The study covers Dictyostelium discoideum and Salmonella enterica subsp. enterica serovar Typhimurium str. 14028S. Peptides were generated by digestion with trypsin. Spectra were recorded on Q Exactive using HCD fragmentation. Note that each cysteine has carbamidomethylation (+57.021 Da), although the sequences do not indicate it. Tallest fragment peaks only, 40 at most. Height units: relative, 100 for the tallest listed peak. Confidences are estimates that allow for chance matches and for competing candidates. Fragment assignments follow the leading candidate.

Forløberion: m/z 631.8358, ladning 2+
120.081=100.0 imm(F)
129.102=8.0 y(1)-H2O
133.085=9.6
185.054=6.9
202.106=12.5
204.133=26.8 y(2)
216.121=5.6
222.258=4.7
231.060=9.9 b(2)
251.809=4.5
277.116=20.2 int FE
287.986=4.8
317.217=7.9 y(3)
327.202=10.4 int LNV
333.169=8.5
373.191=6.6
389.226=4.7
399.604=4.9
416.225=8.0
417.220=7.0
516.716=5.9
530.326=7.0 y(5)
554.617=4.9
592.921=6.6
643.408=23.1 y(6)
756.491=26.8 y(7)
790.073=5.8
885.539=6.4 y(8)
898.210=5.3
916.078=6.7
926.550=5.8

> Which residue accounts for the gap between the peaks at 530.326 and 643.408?
The residue matching the gap of 113.082 is leucine or isoleucine (L/I), residue mass 113.084.

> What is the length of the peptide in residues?
It contains 11 residues.

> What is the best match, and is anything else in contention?
DDFELLNVIGK
Probability: 99%
Other possibilities: nothing close

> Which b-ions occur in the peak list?
b2.